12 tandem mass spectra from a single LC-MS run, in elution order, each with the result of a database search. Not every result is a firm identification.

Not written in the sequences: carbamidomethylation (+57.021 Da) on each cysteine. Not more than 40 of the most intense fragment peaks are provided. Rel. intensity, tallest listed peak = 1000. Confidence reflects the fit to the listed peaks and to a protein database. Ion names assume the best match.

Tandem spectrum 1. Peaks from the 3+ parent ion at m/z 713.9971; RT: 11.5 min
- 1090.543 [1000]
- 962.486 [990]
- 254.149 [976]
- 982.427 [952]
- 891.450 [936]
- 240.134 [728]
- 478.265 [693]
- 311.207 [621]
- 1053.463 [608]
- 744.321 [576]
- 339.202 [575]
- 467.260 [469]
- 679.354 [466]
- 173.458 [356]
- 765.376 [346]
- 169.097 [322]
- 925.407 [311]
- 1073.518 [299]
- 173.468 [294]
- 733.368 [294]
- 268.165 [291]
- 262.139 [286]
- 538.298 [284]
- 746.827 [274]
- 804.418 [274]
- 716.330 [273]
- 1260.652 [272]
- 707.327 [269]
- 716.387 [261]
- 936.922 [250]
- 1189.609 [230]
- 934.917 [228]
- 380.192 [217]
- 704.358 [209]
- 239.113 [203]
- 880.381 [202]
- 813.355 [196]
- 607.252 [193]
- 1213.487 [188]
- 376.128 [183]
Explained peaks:
* 262.139 = y2
* 704.358 = y7
* 744.321 = y13^2
* 925.407 = y16-NH3^2
* 254.149 = b3-H2O
* 880.381 = b16-H2O^2
* 707.327 = p-H2O^3
Proposed peptide: GTIIEHPCQTCHGQGTVDK picked at isotope +2 (confidence 60%); else anything else (confidence 40%)

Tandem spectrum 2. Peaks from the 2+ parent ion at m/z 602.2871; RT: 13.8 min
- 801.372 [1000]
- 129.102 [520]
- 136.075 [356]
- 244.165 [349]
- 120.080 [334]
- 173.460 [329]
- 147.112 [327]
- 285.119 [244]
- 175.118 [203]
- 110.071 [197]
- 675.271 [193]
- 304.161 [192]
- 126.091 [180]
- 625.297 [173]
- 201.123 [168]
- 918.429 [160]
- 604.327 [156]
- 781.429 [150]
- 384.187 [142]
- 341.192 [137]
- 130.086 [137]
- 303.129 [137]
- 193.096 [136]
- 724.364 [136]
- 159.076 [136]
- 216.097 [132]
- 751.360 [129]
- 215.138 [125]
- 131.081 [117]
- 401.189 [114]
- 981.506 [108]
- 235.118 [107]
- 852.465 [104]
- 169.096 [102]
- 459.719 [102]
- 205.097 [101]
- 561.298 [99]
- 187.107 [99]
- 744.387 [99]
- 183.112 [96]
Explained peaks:
* 175.118 = y1
* 625.297 = y5
* 724.364 = y6
* 205.097 = b2
* 561.298 = y5-CH4SO
* 120.080 = imm(F)
Proposed peptide: FGSGEVTM(ox)TTR picked at isotope +2 (confidence 65%); else anything else (confidence 35%)

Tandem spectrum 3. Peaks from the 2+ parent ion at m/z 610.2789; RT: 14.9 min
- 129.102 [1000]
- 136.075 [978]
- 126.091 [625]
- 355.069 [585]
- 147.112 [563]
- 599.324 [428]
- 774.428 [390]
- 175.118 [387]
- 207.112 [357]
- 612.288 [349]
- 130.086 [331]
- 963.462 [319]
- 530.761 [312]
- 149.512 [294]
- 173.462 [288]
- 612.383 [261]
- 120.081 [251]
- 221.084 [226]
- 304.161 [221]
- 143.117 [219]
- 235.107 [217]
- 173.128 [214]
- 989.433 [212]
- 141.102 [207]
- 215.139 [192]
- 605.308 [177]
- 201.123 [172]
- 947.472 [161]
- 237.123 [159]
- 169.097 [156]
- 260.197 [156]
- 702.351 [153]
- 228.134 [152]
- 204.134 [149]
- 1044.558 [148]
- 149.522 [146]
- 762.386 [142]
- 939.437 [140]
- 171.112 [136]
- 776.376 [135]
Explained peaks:
* 147.112 = y1
* 260.197 = y2
* 169.097 = b2
* 129.102 = y1-H2O
* 130.086 = y1-NH3
* 141.102 = a2
Proposed peptide: PADM(ox)EAAEELK (confidence 55%); else anything else (confidence 45%)

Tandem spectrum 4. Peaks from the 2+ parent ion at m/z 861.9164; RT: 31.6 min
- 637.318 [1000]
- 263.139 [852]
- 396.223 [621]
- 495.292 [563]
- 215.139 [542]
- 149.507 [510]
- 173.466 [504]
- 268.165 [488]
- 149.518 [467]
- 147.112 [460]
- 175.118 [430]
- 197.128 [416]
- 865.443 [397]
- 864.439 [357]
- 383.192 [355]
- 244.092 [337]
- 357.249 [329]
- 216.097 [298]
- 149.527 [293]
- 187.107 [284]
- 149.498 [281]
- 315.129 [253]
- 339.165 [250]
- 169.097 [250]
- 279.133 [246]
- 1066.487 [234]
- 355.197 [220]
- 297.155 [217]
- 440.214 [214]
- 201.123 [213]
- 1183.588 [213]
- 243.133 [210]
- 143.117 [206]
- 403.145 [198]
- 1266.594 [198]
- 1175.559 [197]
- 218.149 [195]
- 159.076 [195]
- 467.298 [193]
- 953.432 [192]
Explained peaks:
* 147.112 = y1
* 218.149 = y2
* 1175.559 = y11
* 243.133 = b2
* 201.123 = y2-NH3
* 339.165 = b3-H2O
* 440.214 = b4-H2O
* 215.139 = a2
Proposed peptide: ELNTSLDNGLSDNEAK picked at isotope +3 (confidence 60%); else anything else (confidence 40%)

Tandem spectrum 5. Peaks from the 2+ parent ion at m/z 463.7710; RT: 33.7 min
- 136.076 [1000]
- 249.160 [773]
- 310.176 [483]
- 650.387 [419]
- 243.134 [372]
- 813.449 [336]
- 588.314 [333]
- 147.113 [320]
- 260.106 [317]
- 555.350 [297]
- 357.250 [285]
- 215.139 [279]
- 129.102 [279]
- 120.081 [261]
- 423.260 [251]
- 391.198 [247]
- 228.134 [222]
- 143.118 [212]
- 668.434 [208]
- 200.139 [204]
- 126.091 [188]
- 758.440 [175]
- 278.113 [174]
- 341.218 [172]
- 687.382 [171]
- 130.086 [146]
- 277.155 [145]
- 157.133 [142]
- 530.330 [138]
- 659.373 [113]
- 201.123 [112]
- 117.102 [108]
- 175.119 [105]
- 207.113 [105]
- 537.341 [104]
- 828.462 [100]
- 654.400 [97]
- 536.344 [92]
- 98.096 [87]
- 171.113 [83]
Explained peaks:
* 147.113 = y1
* 310.176 = y2
* 423.260 = y3
* 536.344 = y4
* 650.387 = y5
* 813.449 = y6
* 277.155 = b2
* 391.198 = b3
* 129.102 = y1-H2O
* 130.086 = y1-NH3
* 249.160 = a2
* 200.139 = int. NI-CO
* 228.134 = int. NI
* 278.113 = int. YN
* 341.218 = int. NII
* 136.076 = imm(Y)
Proposed peptide: LYNIIYK (confidence 99%)
Elemental formula: C46H71N9O11
Theoretical neutral mass: 925.5273 Da
Explained intensity: 55%
Bonds covered: 6 of 6
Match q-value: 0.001

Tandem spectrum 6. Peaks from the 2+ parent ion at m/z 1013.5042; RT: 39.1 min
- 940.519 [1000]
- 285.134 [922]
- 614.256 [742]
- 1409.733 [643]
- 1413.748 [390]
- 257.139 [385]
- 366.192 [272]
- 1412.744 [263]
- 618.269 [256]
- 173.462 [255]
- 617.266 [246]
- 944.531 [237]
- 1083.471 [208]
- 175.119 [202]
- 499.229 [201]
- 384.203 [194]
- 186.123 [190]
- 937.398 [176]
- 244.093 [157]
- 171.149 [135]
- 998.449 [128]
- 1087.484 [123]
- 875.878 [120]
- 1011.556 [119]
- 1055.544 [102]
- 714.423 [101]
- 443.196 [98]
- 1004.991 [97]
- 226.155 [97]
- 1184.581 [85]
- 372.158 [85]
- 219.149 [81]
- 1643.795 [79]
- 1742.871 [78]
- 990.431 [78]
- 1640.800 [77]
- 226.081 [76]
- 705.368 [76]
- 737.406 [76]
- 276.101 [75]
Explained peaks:
* 175.119 = y1
* 714.423 = y7
* 940.519 = y9
* 1055.544 = y10
* 1184.581 = y11
* 1409.733 = y13
* 705.368 = y13^2
* 285.134 = b2
* 384.203 = b3
* 499.229 = b4
* 614.256 = b5
* 1083.471 = b9
* 366.192 = b3-H2O
* 257.139 = a2
* 226.155 = int. PK
Proposed peptide: HFVDDPKEDPEALAGNLR picked at isotope +3 (confidence 99%)
Elemental formula: C88H135N25O30
Theoretical neutral mass: 2021.9807 Da
Explained intensity: 59%
Bonds covered: 9 of 17
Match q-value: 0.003

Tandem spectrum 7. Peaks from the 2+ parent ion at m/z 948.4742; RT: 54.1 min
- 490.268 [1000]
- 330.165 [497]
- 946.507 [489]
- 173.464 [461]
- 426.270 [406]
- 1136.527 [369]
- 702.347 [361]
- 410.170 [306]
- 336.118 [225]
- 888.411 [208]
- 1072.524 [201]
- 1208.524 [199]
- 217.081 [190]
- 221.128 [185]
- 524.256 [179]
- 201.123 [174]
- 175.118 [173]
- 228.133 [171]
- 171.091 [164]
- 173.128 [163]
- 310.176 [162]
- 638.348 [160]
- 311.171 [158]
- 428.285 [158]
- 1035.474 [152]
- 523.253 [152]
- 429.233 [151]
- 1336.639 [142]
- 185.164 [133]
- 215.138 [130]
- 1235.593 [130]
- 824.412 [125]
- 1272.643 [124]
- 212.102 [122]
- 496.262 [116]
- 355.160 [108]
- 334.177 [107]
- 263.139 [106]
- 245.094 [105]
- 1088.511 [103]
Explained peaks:
* 490.268 = y4
* 702.347 = y6
* 888.411 = y8
* 1035.474 = y9
* 1136.527 = y10
* 1235.593 = y11
* 1336.639 = y12
* 217.081 = b2
* 330.165 = b3
* 429.233 = b4
* 426.270 = y4-CH4SO
* 638.348 = y6-CH4SO
* 824.412 = y8-CH4SO
* 1072.524 = y10-CH4SO
* 1272.643 = y12-CH4SO
Proposed peptide: TDIVQTVTFGEPDPM(ox)VK picked at isotope +3 (confidence 99%)
Elemental formula: C83H133N19O29S
Theoretical neutral mass: 1891.9237 Da
Explained intensity: 48%
Bonds covered: 10 of 16
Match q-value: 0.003

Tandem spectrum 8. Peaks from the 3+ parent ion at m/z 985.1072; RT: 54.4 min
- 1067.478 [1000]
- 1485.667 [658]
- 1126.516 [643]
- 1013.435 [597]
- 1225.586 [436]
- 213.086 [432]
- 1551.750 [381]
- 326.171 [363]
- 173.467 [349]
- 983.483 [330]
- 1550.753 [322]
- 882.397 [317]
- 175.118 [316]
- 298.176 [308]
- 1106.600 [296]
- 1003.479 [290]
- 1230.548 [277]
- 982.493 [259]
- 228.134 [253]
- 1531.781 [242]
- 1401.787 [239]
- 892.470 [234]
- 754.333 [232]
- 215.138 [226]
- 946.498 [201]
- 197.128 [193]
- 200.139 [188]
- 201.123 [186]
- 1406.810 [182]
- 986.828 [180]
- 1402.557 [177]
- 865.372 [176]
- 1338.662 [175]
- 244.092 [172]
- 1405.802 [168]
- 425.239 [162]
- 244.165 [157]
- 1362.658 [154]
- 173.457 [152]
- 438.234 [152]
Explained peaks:
* 438.234 = y3
* 754.333 = y6
* 882.397 = y7
* 1013.435 = y8
* 1126.516 = y9
* 1225.586 = y10
* 1338.662 = y11
* 1550.753 = y13
* 215.138 = b2
* 1402.557 = b13
* 865.372 = y7-NH3
* 197.128 = b2-H2O
* 298.176 = b3-H2O
* 244.092 = int. AGD
* 326.171 = int. PDI
* 425.239 = int. PDIV
* 1551.750 = y13 M+1
Proposed peptide: LTTCANAGDYSTM(ox)PDIVLMQDNSYQK picked at isotope +1 (confidence 90%)
Elemental formula: C123H194N32O46S3
Theoretical neutral mass: 2951.2987 Da
Explained intensity: 43%
Bonds covered: 9 of 25
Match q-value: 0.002

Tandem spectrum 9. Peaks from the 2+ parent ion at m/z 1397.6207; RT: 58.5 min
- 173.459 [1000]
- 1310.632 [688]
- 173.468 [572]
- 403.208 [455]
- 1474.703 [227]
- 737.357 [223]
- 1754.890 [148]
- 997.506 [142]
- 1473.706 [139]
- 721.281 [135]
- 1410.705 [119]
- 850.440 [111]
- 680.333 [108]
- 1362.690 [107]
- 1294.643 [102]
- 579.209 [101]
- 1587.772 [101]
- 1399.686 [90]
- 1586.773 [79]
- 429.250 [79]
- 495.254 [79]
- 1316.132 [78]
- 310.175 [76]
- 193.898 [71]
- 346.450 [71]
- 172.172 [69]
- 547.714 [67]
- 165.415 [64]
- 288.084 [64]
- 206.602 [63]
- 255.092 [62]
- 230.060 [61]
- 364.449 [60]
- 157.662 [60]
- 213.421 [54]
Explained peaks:
* 310.175 = y2
* 495.254 = y4
* 680.333 = y6
* 737.357 = y7
* 850.440 = y8
* 997.506 = y9
* 1310.632 = y12
* 1473.706 = y13
* 1586.773 = y14
* 579.209 = b5
* 721.281 = b7
* 1474.703 = y13 M+1
* 1587.772 = y14 M+1
Proposed peptide: SSM(ox)QEAAQNDELYPSEFLGGQNAYK picked at isotope +1 (confidence 90%)
Elemental formula: C119H177N31O45S
Theoretical neutral mass: 2792.2236 Da
Explained intensity: 39%
Bonds covered: 11 of 24
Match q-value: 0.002

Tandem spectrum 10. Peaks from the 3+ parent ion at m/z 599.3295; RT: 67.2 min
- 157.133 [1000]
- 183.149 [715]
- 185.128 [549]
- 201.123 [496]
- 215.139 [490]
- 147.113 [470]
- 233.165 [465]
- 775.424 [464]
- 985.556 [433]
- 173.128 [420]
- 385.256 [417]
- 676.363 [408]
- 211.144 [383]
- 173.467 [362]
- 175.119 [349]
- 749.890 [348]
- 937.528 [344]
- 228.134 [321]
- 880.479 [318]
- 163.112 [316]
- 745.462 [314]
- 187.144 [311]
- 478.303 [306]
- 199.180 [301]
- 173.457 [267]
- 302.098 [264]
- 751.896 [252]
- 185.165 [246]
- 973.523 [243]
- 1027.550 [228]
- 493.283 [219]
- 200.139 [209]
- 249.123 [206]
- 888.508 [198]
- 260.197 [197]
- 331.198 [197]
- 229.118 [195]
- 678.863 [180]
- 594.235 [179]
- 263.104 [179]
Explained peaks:
* 175.119 = y1
* 385.256 = y3
* 937.528 = y7
* 676.363 = y11^2
* 749.890 = y12^2
* 185.128 = b2
* 157.133 = a2
* 302.098 = int. N(deam)GE
Proposed peptide: AIIFN(deam)GEIYNFKPLR (confidence 80%); else anything else (confidence 20%)

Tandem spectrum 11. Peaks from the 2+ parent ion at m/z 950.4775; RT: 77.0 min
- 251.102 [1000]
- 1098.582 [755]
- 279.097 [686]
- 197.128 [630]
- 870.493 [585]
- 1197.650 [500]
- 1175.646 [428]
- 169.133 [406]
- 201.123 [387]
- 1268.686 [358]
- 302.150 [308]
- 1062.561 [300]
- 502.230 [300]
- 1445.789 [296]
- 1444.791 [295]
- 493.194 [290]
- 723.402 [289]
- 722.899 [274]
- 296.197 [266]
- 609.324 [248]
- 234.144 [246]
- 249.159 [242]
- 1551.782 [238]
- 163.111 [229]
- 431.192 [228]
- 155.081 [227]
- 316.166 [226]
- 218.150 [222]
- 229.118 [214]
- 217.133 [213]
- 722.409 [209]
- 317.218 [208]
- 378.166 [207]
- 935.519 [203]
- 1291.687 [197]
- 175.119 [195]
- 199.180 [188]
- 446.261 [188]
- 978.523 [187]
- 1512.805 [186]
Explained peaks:
* 218.150 = y2
* 978.523 = y9
* 1291.687 = y12
* 279.097 = b2
* 378.166 = b3
* 493.194 = b4
* 201.123 = y2-NH3
* 251.102 = a2
Proposed peptide: DYVDIEALNAYDALIAK picked at isotope +3 (confidence 60%); else DYVDIEALN(deam)AYDALIAK picked at isotope +2 (confidence 5%); else anything else (confidence 35%)

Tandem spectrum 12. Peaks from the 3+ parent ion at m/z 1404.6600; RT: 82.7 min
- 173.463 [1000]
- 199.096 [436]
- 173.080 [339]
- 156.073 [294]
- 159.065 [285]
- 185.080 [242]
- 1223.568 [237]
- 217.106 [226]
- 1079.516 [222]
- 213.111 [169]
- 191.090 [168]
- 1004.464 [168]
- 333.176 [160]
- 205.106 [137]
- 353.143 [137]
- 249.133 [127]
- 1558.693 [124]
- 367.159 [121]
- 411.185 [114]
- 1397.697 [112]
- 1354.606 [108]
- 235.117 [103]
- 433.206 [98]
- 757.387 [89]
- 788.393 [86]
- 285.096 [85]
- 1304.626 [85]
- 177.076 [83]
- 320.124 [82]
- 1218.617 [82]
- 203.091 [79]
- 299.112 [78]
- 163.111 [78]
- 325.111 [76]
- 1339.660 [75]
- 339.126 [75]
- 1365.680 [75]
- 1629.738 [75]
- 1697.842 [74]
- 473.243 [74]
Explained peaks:
* 333.176 = y3
* 1079.516 = y9
* 1223.568 = y11
* 1354.606 = y12
* 1558.693 = y14
* 1629.738 = y15
* 320.124 = b3
* 433.206 = b4
* 788.393 = b7
* 1004.464 = b9
Proposed peptide: DGFIQQVDTPQNLYEFPVNEFVAGFMGSPQM(ox)NFIDAK picked at isotope +2 (confidence 90%)
Elemental formula: C191H277N45O59S2
Theoretical neutral mass: 4208.9500 Da
Explained intensity: 21%
Bonds covered: 10 of 36
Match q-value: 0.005

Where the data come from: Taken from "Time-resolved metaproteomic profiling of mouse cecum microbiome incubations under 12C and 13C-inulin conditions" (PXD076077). Enzyme: trypsin. Fragmentation: HCD; instrument: Orbitrap Fusion.